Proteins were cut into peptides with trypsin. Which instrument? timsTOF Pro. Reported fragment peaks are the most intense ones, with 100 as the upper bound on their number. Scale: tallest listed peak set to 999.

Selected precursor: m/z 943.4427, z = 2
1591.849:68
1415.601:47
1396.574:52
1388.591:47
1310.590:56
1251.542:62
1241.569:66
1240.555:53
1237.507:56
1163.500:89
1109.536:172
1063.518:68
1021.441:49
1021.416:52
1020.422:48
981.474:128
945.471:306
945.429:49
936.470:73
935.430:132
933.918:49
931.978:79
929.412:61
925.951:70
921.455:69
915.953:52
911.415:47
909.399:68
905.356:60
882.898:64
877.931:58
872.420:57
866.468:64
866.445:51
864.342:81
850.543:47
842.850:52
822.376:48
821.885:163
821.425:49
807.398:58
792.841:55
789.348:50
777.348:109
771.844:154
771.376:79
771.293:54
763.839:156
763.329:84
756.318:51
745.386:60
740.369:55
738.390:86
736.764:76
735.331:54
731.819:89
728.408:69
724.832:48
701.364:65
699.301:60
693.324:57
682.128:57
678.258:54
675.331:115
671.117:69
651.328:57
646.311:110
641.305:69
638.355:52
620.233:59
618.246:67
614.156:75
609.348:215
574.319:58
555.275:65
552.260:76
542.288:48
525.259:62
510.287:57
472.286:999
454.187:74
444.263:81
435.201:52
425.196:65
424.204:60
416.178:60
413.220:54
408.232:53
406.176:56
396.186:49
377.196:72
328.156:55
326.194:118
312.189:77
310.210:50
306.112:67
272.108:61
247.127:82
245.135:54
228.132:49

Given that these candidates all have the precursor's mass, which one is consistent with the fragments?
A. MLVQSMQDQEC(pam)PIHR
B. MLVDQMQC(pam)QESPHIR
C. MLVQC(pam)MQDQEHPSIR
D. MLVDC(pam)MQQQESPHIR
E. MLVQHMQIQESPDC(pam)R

The answer is C. Matched b and y ions per candidate: 3 for A, 7 for B, 15 for C, 7 for D and 5 for E.

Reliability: near certain, 99%
Annotated peaks: 245.135 b2; 326.194 b3-H2O; 472.286 y4; 555.275 y9 2+; 609.348 y5; 646.311 b5; 699.301 y11-NH3 2+; 738.390 y6; 756.318 b12 2+; 763.329 y12-NH3 2+; 771.844 y12 2+; 777.348 b6; 866.445 y7; 877.931 y14 2+; 981.474 y8; 1020.422 b8; 1021.416 b8 iso1; 1109.536 y9; 1240.555 y10; 1241.569 y10 iso1; 1396.574 b11-H2O